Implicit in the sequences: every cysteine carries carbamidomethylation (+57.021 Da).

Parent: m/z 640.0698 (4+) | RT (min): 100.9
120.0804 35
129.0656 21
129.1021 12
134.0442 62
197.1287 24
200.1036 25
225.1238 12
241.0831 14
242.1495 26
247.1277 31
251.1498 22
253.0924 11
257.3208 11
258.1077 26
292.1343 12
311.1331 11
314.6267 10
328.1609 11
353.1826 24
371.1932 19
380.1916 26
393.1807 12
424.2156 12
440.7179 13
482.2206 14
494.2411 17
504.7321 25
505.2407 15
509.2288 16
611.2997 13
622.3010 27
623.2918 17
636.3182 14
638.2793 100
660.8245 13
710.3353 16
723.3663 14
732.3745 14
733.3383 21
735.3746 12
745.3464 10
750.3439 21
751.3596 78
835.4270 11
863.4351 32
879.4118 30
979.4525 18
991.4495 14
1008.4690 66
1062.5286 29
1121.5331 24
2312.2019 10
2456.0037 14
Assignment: LHEEEIQELQAQIQEQHVQID [high]
PTMs: none | Formula: C109H173N31O40 | Backbone bonds with an ion: 11 of 20 | Measured neutral mass: 2556.250 Da | Cleavage: one end was not made by the enzyme | Order taken from the database: L1-H2, Q10-A11, Q12-Q19
Assigned peaks: y1 = 134.04; QA internal = 200.10; IQ internal = 242.15; y2 = 247.13; b2 = 251.15; QE internal = 258.11; QAQ internal = 328.16; EIQ-18 internal = 353.18; EIQ internal = 371.19; b3 = 380.19; b8^2+ = 504.73; b4 = 509.23; b5 = 638.28; b11^2+ = 660.82; y12-17^2+ = 710.34; a6 = 723.37; b6-18 = 733.34; b6 = 751.36; b7 = 879.41; y8-17 = 979.45; b8-17 = 991.45; b8 = 1008.47; b9 = 1121.53

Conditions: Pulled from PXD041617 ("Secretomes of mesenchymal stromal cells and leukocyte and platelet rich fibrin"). Material from Homo sapiens was analysed. Recorded for this sample: material: L-PRF conditioned medium; extract: conditioned medium, 3 kDa ultrafiltration. Proteins were proteolysed with trypsin. Mass spectrometer: LTQ Orbitrap Elite. Fragmentation method: HCD.